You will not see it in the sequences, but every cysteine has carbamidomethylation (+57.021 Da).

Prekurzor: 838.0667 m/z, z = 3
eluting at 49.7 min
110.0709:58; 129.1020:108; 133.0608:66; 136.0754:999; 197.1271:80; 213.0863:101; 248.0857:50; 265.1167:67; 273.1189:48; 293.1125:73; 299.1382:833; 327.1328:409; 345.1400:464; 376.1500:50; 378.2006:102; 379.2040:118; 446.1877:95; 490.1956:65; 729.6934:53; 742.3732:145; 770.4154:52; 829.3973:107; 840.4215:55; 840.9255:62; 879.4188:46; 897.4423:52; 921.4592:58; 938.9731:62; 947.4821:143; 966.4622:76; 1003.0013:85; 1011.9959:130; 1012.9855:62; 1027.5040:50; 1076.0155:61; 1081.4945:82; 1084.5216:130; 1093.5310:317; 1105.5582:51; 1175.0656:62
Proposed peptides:
1. YYYETIDKELIDHSPKATPDN, probability 99%
Error: -0.9 ppm | Intensity explained: 84% | Bonds covered: 13 of 20 | From protein: NADH dehydrogenase [ubiquinone] 1 beta subcomplex subunit 5, mitochondrial (NDUFB5, O43674) | Residues: 169-189
Interpreted peaks:
110.0709:58 <imm. H>; 129.1020:108 <?>; 133.0608:66 <y1>; 136.0754:999 <imm. Y>; 197.1271:80 <?>; 213.0863:101 <internal PD>; 248.0857:50 <y2>; 265.1167:67 <internal YE-CO>; 273.1189:48 <?>; 293.1125:73 <internal YE>; 299.1382:833 <a2>; 327.1328:409 <b2>; 345.1400:464 <y3>; 376.1500:50 <?>; 378.2006:102 <?>; 379.2040:118 <?>; 446.1877:95 <y4>; 490.1956:65 <b3>; 729.6934:53 <?>; 742.3732:145 <y7>; 770.4154:52 <?>; 829.3973:107 <y8>; 840.4215:55 <y15++>; 840.9255:62 <y15++ isotope>; 879.4188:46 <?>; 897.4423:52 <?>; 921.4592:58 <?>; 938.9731:62 <y17-NH3++>; 947.4821:143 <y17++>; 966.4622:76 <y9>; 1003.0013:85 <y18-H2O++>; 1011.9959:130 <y18++>; 1012.9855:62 <?>; 1027.5040:50 <?>; 1076.0155:61 <b18-NH3++>; 1081.4945:82 <y10>; 1084.5216:130 <b18++>; 1093.5310:317 <y19++>; 1105.5582:51 <?>; 1175.0656:62 <y20++>

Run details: Organism(s): Homo sapiens. Tandem mass spectra were obtained by HCD.